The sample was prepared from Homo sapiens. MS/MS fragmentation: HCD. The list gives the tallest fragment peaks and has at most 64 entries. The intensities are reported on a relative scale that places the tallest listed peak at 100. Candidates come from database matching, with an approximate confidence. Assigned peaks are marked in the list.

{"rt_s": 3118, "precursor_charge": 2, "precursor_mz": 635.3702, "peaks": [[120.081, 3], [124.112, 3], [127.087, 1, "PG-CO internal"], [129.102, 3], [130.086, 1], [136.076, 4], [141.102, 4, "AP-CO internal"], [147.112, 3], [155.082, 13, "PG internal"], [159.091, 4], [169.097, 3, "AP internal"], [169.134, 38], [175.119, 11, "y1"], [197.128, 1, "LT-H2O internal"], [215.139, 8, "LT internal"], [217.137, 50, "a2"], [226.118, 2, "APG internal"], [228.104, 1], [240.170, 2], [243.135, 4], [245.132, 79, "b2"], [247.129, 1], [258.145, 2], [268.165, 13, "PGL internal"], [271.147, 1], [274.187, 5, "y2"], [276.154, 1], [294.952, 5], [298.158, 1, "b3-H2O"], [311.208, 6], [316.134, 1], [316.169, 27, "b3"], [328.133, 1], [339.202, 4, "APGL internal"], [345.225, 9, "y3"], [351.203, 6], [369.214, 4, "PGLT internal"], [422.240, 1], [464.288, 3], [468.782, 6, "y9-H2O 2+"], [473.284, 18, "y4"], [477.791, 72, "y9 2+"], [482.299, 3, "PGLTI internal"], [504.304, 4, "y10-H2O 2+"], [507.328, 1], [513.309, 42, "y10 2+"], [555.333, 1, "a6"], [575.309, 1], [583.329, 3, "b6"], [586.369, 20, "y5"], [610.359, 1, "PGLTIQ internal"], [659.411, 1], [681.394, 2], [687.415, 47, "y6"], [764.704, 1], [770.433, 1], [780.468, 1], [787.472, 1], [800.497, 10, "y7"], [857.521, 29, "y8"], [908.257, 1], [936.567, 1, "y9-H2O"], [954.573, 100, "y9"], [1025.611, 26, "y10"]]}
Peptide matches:
1) LMAPGLTIQAVR [0.99]
Modifications: none | Chemical formula: C56H100N16O15S | Monoisotopic mass: 1268.7275 Da | Explained intensity: 85% | Bond coverage: 10 of 11 | From protein: Erlin-1 (ERLIN1, O75477) | Position in protein: 160-171 | Organism: Homo sapiens | Measured neutral mass: 1268.726 Da